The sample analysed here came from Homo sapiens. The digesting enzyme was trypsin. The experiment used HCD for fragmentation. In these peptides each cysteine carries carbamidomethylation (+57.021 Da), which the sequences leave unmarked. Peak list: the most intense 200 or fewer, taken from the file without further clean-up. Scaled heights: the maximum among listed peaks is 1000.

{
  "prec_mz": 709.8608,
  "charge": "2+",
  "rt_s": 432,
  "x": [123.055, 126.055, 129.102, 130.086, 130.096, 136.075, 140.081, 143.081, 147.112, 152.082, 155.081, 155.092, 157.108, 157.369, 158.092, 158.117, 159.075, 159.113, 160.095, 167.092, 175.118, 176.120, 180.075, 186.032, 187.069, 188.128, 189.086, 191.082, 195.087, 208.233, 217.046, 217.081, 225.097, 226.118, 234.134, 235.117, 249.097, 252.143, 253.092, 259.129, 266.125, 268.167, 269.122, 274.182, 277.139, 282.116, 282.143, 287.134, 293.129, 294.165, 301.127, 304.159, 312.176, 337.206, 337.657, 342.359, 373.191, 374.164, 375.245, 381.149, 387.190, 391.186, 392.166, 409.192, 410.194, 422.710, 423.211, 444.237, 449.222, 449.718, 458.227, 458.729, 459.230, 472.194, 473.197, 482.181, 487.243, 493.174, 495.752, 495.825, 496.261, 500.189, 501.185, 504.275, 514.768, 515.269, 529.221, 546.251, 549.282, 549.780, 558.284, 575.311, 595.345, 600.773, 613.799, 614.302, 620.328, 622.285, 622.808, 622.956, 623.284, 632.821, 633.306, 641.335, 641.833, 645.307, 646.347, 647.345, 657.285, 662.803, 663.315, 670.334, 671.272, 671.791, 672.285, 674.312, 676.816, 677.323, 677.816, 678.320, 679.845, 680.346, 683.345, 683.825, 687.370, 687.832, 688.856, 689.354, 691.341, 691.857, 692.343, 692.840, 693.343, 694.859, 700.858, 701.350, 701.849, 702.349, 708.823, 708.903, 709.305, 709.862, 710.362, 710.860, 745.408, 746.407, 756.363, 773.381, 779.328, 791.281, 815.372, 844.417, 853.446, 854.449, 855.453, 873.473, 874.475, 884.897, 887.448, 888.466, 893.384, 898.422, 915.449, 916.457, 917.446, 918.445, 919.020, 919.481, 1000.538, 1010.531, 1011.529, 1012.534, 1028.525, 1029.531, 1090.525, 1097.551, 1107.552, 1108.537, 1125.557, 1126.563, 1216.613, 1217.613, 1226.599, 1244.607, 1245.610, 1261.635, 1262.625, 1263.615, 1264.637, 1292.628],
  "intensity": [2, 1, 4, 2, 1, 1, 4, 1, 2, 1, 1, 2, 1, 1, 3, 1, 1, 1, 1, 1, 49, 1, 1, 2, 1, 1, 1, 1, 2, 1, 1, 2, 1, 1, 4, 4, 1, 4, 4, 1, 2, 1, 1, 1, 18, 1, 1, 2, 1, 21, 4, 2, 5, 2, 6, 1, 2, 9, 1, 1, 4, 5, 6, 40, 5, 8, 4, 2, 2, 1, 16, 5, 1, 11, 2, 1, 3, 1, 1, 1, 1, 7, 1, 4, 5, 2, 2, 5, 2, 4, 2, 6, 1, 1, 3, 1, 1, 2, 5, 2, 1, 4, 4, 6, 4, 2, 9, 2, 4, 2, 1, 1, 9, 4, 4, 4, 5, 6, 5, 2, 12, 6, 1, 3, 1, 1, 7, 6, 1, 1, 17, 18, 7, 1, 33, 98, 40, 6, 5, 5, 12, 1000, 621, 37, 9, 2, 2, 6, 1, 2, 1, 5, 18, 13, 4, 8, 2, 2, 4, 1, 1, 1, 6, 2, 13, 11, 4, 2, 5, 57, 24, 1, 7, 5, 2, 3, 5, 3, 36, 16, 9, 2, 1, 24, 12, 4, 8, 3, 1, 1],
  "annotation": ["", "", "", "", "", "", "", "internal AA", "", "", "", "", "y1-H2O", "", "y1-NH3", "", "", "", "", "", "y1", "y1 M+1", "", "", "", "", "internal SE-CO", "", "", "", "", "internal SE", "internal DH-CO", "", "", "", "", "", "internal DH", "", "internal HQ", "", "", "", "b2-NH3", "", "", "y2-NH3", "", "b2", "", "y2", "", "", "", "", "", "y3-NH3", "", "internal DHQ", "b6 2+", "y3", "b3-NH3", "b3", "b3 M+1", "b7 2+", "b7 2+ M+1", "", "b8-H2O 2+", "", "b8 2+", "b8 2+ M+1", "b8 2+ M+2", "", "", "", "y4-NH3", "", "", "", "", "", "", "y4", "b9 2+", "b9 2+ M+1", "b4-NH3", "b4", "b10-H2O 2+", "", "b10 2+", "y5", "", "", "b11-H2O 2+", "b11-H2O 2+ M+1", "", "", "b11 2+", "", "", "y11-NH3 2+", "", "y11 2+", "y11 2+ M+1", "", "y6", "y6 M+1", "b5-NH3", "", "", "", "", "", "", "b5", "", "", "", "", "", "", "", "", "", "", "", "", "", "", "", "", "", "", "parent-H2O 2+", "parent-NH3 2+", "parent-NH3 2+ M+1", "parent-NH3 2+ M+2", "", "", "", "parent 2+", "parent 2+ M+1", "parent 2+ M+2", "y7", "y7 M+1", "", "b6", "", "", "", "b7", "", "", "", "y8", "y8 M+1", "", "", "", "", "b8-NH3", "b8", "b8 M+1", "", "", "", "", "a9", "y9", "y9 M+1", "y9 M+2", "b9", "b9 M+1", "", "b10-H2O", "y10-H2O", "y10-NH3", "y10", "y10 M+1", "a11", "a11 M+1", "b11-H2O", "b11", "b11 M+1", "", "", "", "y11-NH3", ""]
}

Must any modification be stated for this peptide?
No, none to report.

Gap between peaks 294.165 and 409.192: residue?
It works out to 115.027, which fits aspartate (D) (residue mass 115.027).

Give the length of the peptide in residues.
12 residues in total.

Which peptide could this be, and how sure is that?
#1 HRDHQVAALSER - near certain, 99%

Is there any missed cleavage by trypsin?
n = 1; after R2.